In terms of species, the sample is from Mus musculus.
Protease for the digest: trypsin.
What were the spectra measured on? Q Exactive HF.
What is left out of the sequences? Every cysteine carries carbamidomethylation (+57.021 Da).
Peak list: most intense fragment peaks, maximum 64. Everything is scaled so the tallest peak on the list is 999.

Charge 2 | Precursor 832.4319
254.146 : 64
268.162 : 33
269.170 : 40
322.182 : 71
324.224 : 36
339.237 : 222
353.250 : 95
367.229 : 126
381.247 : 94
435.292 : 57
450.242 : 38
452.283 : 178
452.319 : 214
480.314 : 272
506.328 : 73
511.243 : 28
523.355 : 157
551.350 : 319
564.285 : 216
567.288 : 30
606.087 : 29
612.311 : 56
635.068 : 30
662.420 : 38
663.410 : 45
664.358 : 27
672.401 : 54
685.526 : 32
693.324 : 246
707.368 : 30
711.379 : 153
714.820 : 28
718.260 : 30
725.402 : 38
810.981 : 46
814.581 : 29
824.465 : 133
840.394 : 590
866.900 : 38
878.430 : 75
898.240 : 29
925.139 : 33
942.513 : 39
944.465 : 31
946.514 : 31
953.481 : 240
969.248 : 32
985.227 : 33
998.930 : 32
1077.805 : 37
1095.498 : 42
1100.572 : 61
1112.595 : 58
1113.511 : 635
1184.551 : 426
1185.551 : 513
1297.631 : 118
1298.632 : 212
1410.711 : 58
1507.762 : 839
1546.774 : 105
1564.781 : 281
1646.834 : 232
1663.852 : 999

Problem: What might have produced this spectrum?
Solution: VGPLLACLFENQFR
Estimated confidence: 99%

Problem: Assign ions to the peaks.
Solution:
* 1663.852 = parent
* 1507.762 = y12
* 1113.511 = y8
* 840.394 = y6
* 1185.551 = y9 isotope
* 1184.551 = y9
* 551.350 = b6
* 1564.781 = y13
* 480.314 = b5
* 693.324 = y5
* 953.481 = y7
* 339.237 = a4
* 564.285 = y4
* 452.319 = a5
* 523.355 = a6
* 711.379 = b7
* 824.465 = b8
* 367.229 = b4
* 1297.631 = y10
* 1546.774 = y13-H2O
* 381.247 = internal GPLL
* 322.182 = y2
* 254.146 = b3
* 1100.572 = b10
* 1410.711 = y11
* 1095.498 = y8-H2O
* 450.242 = y3
* 324.224 = internal PLL
* 268.162 = internal GPL

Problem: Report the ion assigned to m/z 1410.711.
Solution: Ion y11 is the peak at m/z 1410.711: the last 11 residues (LLACLFENQFR), charge 1+.